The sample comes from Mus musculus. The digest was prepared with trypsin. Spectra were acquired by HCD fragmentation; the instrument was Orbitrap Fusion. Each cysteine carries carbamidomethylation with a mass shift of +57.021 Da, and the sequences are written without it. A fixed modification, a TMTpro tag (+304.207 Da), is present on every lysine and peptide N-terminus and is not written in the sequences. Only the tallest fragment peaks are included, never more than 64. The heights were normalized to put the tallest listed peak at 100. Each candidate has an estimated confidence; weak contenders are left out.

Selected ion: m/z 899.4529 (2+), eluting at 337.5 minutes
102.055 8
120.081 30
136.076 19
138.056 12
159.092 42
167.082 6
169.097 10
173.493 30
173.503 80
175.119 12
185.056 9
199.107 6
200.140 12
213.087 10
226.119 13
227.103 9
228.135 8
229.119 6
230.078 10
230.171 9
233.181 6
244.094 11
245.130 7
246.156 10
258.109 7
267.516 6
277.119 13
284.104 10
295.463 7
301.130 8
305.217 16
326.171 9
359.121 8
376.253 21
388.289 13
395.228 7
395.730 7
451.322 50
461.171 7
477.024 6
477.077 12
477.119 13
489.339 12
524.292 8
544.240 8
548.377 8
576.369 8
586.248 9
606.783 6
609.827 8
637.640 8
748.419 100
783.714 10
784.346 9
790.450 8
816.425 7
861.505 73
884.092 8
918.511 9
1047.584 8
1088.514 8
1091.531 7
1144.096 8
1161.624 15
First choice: ALSGDIWNIDNEF [high]
Formula: C75[13C]7H121N17[15N]2O26
Calculated mass: 1796.8906 Da
Precursor error: +0.4 ppm
Source protein: Transferrin receptor protein 1 (Tfrc, Q62351)
Protein's organism: Mus musculus
Cleavage: one end was not made by the enzyme
Order not fixed by the main ion series: G4-D5, I9-F13
Fragment assignments: 102.055 = Imm-E | 120.081 = Imm-F | 159.092 = Imm-W | 277.119 = y2-18 | 305.217 = tag ion | 359.121 = int(DNE) | 376.253 = b1 | 489.339 = b2 | 548.377 = a3 | 576.369 = b3 | 748.419 = b5 | 861.505 = b6 | 1047.584 = b7 | 1161.624 = b8